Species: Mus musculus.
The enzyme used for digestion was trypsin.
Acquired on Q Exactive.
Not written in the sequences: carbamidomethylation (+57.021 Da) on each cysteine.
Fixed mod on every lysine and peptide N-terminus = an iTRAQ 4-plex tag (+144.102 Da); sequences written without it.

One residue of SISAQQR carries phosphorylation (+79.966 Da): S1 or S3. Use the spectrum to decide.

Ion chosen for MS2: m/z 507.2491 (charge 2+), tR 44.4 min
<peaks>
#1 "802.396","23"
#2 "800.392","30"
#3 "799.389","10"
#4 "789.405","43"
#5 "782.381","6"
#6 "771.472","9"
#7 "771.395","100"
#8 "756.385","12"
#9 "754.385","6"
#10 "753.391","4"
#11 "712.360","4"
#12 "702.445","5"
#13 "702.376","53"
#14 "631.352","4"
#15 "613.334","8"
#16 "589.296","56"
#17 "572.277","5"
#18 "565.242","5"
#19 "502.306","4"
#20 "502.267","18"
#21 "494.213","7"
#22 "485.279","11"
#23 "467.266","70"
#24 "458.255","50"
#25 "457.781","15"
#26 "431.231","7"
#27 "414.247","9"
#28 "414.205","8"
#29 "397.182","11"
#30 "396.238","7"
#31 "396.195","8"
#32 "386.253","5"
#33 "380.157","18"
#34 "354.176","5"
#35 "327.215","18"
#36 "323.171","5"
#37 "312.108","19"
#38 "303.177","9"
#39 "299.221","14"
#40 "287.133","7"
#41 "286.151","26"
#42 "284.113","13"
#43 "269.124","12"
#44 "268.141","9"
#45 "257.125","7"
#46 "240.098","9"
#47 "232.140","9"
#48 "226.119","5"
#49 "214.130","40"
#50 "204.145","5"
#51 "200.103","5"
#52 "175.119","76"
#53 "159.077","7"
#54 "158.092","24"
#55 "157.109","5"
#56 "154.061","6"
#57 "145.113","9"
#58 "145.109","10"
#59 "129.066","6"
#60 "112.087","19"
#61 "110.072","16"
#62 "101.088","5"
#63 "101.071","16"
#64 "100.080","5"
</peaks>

A modification at S1 accounts for b1 at 312.108, y5 at 589.296 and y6 at 702.376, whereas one at S3 does not. Position of the modification: S1. Written out: S(+79.97)ISAQQR.

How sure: high, 99%
Ion assignments: 101.07 -> immonium Q, 112.09 -> immonium R-NH3, 145.11 -> tag ion, 158.09 -> y1-NH3, 175.12 -> y1, 284.11 -> a1, 286.15 -> y2-NH3, 287.13 -> internal-SAQ, 303.18 -> y2, 312.11 -> b1, 327.22 -> b2-H3PO4, 414.21 -> y3-NH3, 414.25 -> b3-H3PO4, 431.23 -> y3, 458.26 -> parent-H3PO4++, 485.28 -> b4-H3PO4, 494.21 -> b3-H2O, 502.27 -> y4, 565.24 -> b4-H2O, 572.28 -> y5-NH3, 589.30 -> y5, 613.33 -> b5-H3PO4, 702.38 -> y6